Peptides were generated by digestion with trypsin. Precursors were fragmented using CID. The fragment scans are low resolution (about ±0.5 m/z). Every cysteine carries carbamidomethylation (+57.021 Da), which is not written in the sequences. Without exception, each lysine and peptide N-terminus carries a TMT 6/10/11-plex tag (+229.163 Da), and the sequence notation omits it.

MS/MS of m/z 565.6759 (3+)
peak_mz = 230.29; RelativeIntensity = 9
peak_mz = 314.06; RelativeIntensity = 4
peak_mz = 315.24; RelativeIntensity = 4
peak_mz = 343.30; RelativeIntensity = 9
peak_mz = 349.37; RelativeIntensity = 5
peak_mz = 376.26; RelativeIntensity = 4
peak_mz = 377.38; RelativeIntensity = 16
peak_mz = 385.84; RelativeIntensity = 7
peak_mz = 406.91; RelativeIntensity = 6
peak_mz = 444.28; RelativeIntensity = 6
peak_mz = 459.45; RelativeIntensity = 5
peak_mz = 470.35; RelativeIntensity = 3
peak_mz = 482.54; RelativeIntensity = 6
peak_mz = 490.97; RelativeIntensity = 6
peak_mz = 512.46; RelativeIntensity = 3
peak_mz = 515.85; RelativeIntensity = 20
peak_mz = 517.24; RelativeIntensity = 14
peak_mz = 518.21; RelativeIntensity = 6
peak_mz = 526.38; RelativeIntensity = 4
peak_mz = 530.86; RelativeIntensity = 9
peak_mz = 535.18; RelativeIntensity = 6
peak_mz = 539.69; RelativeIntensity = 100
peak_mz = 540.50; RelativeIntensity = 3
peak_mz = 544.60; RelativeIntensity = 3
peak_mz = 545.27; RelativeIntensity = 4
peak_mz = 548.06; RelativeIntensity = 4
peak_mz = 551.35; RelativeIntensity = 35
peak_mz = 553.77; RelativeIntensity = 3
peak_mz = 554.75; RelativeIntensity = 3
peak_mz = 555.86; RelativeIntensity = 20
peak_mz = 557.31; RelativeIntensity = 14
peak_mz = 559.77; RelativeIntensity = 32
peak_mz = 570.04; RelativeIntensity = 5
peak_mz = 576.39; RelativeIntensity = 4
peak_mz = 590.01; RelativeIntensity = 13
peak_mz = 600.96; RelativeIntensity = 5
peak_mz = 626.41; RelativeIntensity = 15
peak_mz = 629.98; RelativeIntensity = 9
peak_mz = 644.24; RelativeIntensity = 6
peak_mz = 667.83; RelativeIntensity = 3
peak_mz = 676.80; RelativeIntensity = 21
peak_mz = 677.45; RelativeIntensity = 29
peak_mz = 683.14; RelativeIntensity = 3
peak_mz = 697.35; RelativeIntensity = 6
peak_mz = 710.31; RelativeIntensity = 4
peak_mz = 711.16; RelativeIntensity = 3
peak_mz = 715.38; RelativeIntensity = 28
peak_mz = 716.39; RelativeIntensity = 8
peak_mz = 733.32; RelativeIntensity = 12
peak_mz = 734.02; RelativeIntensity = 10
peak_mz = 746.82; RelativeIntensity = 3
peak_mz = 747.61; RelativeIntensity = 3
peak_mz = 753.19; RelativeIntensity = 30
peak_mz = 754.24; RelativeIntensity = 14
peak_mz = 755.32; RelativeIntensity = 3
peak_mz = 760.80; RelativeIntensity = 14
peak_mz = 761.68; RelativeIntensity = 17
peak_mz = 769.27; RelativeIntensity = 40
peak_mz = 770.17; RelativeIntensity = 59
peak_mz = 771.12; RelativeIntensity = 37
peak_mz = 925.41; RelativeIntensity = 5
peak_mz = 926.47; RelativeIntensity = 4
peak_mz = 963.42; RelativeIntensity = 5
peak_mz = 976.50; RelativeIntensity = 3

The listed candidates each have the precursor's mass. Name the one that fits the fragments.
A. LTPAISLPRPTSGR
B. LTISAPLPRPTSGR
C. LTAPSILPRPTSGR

Pick B, LTISAPLPRPTSGR.

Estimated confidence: 0.99
Ions assigned: 770.17 -> y7+; 771.12 -> y7+ iso1; 559.77 -> prec-H2O+++; 715.38 -> b5+; 676.80 -> y13++; 626.41 -> y12++ or b4-H2O+; 760.80 -> b13++; 557.31 -> b3+; 517.24 -> y5+; 590.01 -> b9++; 343.30 -> b1+; 716.39 -> b5+ iso1; 385.84 -> y7++; 518.21 -> y5+ iso1; 444.28 -> b2+; 490.97 -> y9++; 697.35 -> b5-H2O+; 526.38 -> y10++; 315.24 -> a1+